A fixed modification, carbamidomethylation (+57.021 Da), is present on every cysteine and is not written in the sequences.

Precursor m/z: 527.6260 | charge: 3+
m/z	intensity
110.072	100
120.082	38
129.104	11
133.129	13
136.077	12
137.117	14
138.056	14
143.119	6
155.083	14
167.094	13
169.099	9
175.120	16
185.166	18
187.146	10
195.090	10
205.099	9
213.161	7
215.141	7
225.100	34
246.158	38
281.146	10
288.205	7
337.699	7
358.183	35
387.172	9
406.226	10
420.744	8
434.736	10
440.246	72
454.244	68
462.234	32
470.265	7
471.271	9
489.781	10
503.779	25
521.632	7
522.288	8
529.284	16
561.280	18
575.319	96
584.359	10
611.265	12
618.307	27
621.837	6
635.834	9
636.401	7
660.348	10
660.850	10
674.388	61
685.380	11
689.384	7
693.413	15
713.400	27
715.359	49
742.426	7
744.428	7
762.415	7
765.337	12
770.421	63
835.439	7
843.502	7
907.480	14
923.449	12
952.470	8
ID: SRQVLEGHVLSEAR
Estimated confidence: 99%
Explained intensity: 52%
From protein: Cytochrome P450 1B1 (CYP1B1, Q16678)
Position in protein: 162-175
Residues the ladder does not order: S1-V4, S11-E12
Peak labels: 110.072 -> Imm-H; 167.094 -> int. GH-CO; 175.120 -> y1; 185.166 -> int. VL-CO; 195.090 -> int. GH; 213.161 -> int. VL; 246.158 -> y2; 337.699 -> y6²⁺; 406.226 -> y7²⁺; 434.736 -> y8²⁺; 454.244 -> b8²⁺; 462.234 -> y4; 470.265 -> int. QVLE; 471.271 -> b4; 503.779 -> b9²⁺; 575.319 -> y5; 584.359 -> b5; 660.850 -> y12-NH3²⁺; 674.388 -> y6; 713.400 -> b6; 742.426 -> a7; 770.421 -> b7; 907.480 -> b8

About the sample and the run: This one is from Homo sapiens. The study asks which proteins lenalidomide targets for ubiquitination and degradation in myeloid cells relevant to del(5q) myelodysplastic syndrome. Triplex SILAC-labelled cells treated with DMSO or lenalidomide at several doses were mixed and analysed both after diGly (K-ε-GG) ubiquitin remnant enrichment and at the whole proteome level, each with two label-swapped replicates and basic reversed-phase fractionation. Conditions of this sample: extract: whole proteome; method: triplex SILAC (light/medium/heavy), basic reversed-phase fractionation, Q Exactive; silac mix: light DMSO, medium lenalidomide 1 uM, heavy lenalidomide 10 uM; fraction: 22. The digest was prepared with trypsin. Fragmentation was done with HCD.